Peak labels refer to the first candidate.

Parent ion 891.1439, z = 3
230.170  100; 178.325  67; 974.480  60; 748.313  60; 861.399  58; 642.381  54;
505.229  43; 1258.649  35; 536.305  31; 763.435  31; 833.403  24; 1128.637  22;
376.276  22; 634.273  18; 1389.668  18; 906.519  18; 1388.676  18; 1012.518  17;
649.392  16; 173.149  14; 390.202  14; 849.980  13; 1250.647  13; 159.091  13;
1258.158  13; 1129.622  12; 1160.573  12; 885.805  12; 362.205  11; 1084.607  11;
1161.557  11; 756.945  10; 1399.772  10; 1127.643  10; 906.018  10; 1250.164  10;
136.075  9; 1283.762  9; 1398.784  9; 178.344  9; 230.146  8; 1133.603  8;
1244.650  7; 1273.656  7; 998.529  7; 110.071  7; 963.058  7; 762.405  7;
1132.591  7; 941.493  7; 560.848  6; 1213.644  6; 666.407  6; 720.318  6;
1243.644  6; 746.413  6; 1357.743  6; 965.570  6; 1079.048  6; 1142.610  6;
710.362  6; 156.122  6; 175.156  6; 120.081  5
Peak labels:
y1	376.276
y2	536.305
y3	649.392
y4	763.435
y5++	560.848
y6	1283.762
y6++	642.381
y7	1398.784
y10++	906.018
b1	390.202
b2	505.229
b3	634.273
b4	748.313
b5	861.399
b6	974.480
b7	1160.573
b8	1273.656
b9	1388.676
y4-NH3	746.413
a1	362.205
a4	720.318
a5	833.403
imm(Y)	136.075
imm(W)	159.091
whole tag	230.170
y10++ isotope	906.519
b9 isotope	1389.668
Candidates, best first:
1) (+229.16)-C(+57.02)DENILWLDYK(+229.16)NIC(+57.02)K(+229.16) [confident]
Mods: a TMT 6/10/11-plex tag on the N-terminus, carbamidomethylation on C1, a TMT 6/10/11-plex tag on K11, carbamidomethylation on C14 and a TMT 6/10/11-plex tag on K15 | Elemental formula: C111[13C]12H194N25[15N]3O33S2 | Theoretical neutral mass: 2670.4118 Da | Precursor mass error: -0.7 ppm | Intensity explained: 62% | Protein: Pyruvate kinase PKM (PKM, P14618) | Precursor neutral mass: 2670.410 Da | Order not fixed by the main ion series: none

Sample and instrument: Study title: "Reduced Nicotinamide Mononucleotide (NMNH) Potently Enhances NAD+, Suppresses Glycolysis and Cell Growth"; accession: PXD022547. Organism of origin: Homo sapiens. Sample conditions: material: cultured cells. The sample was digested using trypsin. The instrument was Orbitrap Fusion Lumos, and the fragmentation method was HCD.